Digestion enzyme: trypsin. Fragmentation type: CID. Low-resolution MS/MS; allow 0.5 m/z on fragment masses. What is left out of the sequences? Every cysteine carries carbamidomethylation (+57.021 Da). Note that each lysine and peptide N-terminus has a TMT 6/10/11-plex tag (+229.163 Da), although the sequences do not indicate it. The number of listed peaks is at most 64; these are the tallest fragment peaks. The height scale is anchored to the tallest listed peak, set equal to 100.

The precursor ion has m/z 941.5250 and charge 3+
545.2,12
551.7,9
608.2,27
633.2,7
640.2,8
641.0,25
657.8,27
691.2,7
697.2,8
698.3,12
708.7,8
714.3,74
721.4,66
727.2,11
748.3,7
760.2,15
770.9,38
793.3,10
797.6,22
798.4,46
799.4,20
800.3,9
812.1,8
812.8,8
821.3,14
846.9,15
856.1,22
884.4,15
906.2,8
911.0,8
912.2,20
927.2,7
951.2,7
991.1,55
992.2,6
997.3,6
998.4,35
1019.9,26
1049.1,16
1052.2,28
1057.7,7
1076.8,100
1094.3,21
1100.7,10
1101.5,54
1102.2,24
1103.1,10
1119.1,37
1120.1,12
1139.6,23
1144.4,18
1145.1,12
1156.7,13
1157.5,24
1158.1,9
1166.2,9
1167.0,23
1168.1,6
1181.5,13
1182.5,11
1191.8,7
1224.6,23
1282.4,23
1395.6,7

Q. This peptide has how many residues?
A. A total of 24 residues.

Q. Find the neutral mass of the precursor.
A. 2821.553 Da, which is the difference m/z − 1.00728 multiplied by 3.

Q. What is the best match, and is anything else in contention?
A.
  VPSPHLNQLVILTSGDTLYGLAER | 99%

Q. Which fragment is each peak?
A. y5 545.2, y7 821.3, y10 1094.3, y11 1181.5, y12 1282.4, y13 1395.6, y13++ 698.3, b8++ 551.7, b9++ 608.2, b10++ 657.8, b11++ 714.3, b12++ 770.9, b16++ 951.2, b19++ 1139.6, b21++ 1224.6, y6-NH3 691.2, b15-H2O++ 884.4, b18-H2O++ 1049.1, y11 isotope 1182.5

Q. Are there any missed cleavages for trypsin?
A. Missed cleavages: none.

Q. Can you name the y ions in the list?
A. y5, y7, y10, y11, y12 and y13.

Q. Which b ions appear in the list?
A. b8, b9, b10, b11, b12, b16, b19 and b21.